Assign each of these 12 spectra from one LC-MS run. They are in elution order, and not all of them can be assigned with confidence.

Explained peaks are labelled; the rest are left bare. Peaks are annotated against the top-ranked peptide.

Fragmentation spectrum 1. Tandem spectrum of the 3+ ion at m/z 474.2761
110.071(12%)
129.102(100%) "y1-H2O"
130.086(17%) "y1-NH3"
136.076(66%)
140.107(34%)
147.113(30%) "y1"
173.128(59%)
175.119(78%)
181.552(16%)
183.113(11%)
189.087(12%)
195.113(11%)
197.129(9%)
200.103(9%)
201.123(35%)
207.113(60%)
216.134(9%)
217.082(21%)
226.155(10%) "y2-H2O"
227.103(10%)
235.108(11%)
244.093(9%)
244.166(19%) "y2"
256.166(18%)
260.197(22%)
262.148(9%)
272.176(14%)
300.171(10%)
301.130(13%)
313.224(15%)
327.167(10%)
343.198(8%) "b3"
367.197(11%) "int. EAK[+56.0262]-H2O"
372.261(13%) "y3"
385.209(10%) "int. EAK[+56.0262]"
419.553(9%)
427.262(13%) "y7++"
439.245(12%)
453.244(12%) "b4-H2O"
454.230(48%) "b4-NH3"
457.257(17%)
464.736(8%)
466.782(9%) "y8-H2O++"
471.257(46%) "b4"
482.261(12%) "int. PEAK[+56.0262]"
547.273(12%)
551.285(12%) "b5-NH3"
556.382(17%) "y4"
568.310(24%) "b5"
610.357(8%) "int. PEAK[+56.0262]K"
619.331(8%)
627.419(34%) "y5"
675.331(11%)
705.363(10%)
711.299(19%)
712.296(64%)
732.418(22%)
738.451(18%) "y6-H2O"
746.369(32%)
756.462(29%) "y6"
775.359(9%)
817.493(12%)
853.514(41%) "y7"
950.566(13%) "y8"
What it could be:
* KVDQPPEAK[+56.0262]KPK	0.85
Modified residues: propionylation on K9 | Precursor mass error: -1.5 ppm | Residues whose order the peaks leave open: K1-D3

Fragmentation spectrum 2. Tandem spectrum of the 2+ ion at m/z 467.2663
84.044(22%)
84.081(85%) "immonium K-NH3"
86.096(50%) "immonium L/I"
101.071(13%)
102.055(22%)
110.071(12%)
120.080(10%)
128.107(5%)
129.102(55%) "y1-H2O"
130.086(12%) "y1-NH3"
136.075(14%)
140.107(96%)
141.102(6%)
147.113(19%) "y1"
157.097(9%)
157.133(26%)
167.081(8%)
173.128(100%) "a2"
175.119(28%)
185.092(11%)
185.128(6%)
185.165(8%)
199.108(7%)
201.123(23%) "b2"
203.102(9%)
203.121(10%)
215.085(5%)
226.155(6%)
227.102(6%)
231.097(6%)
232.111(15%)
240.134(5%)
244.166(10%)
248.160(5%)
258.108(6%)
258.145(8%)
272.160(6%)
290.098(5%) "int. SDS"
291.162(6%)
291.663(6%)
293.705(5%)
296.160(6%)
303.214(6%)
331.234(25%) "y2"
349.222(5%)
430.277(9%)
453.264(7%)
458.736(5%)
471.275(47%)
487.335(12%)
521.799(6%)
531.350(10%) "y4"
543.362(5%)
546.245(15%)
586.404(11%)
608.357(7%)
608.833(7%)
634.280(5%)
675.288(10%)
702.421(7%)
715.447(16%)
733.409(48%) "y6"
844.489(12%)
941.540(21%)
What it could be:
* TVSDSIK[+56.0262]K	0.90
Modified residues: propionylation on K7 | Precursor mass error: +0.2 ppm | Residues whose order the peaks leave open: T1-V2, S3-D4, S5-I6

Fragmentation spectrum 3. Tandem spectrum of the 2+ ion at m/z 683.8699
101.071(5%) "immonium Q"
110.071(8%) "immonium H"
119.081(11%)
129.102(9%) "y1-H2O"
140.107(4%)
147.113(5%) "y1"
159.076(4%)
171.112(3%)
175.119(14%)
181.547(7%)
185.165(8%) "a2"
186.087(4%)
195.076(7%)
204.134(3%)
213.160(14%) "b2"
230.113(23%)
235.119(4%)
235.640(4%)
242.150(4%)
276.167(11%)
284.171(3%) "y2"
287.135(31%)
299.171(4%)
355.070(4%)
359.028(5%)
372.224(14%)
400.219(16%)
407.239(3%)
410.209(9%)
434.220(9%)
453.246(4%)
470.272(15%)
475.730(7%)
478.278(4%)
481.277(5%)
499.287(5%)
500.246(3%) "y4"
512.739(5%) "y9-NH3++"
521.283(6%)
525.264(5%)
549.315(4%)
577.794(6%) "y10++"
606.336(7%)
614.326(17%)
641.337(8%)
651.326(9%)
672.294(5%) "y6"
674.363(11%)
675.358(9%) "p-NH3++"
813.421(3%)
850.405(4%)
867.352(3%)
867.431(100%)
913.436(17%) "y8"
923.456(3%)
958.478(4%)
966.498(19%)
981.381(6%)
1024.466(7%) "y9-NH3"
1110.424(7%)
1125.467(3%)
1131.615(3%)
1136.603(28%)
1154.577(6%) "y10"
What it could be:
* VLLQGK[+56.0262]GDSEHK	0.75

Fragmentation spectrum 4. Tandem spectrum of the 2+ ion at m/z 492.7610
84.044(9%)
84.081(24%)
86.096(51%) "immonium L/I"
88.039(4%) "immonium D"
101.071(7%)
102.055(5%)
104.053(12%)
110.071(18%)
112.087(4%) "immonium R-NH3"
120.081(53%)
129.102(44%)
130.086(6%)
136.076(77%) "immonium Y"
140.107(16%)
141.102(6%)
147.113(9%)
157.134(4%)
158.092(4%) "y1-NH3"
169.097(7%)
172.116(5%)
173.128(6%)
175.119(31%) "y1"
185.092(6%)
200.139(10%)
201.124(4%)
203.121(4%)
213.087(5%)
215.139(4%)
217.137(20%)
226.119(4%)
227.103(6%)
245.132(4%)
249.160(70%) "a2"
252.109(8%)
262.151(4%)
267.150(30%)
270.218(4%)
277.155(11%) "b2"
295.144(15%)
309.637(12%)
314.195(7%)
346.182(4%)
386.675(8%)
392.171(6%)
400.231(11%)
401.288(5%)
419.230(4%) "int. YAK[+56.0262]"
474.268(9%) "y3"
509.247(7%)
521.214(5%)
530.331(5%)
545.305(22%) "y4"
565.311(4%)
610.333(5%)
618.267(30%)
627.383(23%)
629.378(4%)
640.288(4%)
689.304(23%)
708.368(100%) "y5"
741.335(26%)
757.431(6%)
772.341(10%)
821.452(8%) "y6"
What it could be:
* YIYAK[+56.0262]DR	0.90
Modified residues: propionylation on K5 | Precursor mass error: -0.2 ppm | Residues whose order the peaks leave open: K5-D6

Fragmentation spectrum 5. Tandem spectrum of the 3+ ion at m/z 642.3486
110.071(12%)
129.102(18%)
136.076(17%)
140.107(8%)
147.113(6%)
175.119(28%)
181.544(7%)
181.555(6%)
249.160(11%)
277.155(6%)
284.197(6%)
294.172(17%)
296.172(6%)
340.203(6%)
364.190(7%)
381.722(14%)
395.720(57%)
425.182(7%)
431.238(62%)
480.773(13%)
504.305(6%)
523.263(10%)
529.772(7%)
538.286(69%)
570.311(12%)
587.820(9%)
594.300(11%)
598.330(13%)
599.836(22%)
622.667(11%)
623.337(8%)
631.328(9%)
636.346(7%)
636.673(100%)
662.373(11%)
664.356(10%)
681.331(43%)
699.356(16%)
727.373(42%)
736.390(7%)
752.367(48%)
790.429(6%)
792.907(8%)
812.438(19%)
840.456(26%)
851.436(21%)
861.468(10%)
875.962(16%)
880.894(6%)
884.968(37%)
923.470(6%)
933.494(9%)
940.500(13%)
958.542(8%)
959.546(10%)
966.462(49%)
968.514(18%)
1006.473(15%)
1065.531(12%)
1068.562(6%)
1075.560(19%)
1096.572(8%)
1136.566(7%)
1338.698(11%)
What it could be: no confident match

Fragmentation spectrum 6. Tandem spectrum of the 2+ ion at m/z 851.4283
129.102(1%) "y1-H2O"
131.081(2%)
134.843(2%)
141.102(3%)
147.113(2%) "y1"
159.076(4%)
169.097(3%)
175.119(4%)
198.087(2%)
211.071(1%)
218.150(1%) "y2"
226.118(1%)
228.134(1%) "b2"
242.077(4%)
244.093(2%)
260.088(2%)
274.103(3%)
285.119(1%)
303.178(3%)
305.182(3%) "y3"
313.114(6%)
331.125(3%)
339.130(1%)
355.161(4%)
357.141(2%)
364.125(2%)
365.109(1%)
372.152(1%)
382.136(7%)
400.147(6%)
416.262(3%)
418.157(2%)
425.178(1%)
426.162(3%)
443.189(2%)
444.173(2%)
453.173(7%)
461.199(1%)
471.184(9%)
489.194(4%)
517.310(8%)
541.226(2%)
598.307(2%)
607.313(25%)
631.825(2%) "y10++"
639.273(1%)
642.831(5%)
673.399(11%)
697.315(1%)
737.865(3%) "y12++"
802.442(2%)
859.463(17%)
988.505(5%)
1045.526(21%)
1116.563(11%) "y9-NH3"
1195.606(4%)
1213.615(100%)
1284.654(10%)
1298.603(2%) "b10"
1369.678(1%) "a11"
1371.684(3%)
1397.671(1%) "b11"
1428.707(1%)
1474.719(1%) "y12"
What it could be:
* INPDEREEMK[+56.0262]VSAK	0.30

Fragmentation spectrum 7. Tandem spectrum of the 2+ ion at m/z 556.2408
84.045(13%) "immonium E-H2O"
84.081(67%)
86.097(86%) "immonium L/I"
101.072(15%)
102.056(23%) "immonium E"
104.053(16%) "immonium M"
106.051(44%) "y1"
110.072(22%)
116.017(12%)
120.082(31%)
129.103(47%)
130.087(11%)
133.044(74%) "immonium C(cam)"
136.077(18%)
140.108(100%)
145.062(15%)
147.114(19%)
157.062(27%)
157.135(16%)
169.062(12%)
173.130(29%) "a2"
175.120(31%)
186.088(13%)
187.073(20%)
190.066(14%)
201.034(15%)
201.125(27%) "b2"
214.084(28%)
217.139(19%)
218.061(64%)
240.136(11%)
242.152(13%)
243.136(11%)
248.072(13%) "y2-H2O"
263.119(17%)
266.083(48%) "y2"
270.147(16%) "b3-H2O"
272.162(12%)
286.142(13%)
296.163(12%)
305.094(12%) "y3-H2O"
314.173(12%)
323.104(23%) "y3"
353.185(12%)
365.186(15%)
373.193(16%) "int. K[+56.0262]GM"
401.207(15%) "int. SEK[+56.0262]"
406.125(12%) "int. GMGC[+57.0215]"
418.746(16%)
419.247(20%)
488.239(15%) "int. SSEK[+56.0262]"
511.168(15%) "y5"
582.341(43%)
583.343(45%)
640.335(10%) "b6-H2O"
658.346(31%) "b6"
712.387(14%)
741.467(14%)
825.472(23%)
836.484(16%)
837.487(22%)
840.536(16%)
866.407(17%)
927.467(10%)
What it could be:
* LSSEK[+56.0262]GMGC[+57.0215]S	0.90
Modified residues: propionylation on K5 and carbamidomethylation on C9 | Precursor mass error: -1.3 ppm | Residues whose order the peaks leave open: L1-S2, S3-K5

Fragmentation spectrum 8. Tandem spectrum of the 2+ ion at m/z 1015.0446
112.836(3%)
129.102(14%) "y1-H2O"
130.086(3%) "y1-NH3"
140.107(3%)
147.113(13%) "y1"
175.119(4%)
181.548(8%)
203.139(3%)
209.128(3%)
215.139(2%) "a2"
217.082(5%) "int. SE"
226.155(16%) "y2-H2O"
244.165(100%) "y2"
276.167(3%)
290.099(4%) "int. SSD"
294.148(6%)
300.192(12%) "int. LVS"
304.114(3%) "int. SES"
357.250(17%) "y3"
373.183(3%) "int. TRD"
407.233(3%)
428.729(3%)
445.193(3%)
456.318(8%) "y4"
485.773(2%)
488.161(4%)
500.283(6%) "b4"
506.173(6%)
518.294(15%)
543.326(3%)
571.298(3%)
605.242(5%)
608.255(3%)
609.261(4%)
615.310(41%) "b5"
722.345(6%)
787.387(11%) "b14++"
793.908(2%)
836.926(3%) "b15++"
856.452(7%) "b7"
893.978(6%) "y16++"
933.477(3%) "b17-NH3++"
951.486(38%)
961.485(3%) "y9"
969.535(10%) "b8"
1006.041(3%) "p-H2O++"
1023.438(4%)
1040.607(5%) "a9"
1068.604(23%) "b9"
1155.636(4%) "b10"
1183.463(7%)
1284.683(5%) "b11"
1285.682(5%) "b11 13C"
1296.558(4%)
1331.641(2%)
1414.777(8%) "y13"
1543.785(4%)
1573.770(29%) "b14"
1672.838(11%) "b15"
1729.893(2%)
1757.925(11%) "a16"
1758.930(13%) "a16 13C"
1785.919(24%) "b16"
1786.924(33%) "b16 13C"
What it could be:
* IETRDGK[+56.0262]LVSESSDVLPK	0.90
Modified residues: propionylation on K7 | Precursor mass error: +0.4 ppm | Residues whose order the peaks leave open: I1-E2, T3-R4, G6-K7, S12-D14

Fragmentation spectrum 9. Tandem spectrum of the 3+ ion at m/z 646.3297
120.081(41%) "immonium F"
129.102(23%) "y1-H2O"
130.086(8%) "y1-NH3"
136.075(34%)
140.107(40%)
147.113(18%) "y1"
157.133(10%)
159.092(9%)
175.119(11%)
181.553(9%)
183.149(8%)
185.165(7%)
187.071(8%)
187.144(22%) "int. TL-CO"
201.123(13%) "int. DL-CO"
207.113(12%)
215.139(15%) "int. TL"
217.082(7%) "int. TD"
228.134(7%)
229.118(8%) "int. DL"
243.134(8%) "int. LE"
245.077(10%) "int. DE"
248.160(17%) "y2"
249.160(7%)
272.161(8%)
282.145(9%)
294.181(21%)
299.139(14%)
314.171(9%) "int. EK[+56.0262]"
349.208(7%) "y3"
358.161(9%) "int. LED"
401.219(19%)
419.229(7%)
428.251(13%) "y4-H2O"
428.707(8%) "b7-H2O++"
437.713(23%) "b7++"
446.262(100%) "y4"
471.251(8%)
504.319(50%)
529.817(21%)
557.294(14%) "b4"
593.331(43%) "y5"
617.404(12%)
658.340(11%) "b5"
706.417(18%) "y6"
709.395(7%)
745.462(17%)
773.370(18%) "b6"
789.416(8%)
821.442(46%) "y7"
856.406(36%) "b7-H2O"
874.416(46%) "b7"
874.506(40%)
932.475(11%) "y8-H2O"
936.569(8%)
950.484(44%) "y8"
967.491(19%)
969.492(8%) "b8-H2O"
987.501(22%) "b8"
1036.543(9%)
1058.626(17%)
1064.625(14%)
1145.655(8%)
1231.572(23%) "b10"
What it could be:
* KDEK[+56.0262]TDTLEDLFPTTK	0.65
* K[+56.0262]DEKTDTLEDLFPTTK	0.20

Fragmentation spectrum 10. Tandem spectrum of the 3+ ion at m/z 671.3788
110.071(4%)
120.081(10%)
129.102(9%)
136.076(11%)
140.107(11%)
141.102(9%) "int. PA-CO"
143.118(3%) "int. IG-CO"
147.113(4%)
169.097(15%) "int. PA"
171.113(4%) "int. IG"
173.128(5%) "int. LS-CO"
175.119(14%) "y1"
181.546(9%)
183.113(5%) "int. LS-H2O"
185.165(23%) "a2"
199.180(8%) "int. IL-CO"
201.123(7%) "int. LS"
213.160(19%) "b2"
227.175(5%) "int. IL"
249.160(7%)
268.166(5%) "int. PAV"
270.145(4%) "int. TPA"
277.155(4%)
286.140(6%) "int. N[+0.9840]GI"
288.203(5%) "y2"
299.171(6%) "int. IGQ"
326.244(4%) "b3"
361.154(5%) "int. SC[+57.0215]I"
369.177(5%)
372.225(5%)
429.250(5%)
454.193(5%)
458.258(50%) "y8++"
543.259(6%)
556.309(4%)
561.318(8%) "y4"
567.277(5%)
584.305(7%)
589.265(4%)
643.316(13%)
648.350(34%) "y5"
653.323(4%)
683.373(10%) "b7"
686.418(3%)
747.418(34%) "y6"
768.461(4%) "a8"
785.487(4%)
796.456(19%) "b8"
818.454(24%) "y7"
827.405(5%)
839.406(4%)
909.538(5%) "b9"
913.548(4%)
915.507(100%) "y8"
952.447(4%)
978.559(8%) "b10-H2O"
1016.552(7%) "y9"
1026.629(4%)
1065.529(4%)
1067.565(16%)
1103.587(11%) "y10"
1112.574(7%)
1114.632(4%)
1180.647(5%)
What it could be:
* LVIGQN[+0.9840]GILSTPAVSC[+57.0215]IIR	0.95
Modified residues: deamidation on N6 and carbamidomethylation on C16 | Precursor mass error: +0.5 ppm | Residues whose order the peaks leave open: L1-V2, G4-G7, C16-I17

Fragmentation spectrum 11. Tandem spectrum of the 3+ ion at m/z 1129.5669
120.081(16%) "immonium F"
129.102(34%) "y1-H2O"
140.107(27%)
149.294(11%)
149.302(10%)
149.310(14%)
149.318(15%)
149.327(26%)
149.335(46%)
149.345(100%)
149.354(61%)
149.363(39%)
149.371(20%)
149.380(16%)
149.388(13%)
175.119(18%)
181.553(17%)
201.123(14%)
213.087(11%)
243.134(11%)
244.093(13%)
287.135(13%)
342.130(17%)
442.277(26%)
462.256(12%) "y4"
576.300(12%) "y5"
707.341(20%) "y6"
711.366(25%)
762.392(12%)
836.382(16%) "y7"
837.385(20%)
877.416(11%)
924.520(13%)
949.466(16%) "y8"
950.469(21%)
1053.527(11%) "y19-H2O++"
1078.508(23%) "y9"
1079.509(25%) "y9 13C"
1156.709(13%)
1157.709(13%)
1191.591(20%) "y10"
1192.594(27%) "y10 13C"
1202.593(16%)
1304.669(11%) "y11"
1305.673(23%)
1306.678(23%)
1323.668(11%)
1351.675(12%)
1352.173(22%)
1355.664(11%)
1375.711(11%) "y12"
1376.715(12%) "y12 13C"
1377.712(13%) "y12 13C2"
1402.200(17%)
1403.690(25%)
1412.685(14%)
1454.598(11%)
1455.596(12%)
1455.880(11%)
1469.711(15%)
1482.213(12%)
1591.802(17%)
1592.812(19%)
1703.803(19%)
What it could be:
* IVK[+56.0262]PNGEKPDEFESGISQALLELEMNSDLK	0.30
* IVKPNGEK[+56.0262]PDEFESGISQALLELEMNSDLK	0.10

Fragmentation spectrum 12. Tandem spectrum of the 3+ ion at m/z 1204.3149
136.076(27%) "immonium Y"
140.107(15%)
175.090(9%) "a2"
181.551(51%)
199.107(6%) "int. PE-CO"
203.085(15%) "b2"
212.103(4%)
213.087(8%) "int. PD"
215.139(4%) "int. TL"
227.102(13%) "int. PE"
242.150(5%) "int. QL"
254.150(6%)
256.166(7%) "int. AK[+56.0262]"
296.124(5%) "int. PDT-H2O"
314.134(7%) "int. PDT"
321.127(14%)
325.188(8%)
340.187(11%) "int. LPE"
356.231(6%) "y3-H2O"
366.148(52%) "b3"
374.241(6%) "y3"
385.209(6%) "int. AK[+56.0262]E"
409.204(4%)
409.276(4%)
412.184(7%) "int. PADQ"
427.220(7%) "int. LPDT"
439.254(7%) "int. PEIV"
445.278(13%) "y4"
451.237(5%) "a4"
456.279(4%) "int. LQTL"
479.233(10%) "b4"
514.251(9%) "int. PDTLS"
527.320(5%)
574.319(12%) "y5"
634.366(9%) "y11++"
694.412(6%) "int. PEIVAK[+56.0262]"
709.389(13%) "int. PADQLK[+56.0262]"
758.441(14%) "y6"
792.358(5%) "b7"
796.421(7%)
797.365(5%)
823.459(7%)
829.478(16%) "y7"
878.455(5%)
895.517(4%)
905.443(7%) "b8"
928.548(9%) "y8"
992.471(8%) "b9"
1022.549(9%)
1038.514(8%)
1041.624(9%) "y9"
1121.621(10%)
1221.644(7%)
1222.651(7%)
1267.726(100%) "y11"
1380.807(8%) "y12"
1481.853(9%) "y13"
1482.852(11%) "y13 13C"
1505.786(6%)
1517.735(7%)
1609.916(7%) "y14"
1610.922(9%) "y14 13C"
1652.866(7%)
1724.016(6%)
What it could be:
* AMYLPDTLSPADQLK[+56.0262]STLQTLPEIVAK[+56.0262]EAQVK	0.85
Modified residues: propionylation on K15 and propionylation on K27 | Precursor mass error: +0.4 ppm | Residues whose order the peaks leave open: A1-M2, P5-T7, P10-L18, P22-E23, Q30-K32

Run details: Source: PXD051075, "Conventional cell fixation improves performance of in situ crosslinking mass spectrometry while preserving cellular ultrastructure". Species in the dataset: Escherichia coli and Homo sapiens. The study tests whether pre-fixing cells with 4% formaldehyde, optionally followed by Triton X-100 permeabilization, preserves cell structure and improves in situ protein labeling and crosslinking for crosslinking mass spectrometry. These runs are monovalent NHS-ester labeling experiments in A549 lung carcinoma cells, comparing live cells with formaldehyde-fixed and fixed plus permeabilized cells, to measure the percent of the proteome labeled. Conditions of this sample: strain: A549; material: cells; treatment: no fixation; dose: 1 mM labeling reagent; time: 30 min labeling; medium: Ham's F-12K with 10% FBS. Digestion enzyme: trypsin. Instrument: Orbitrap Eclipse; fragmentation: HCD.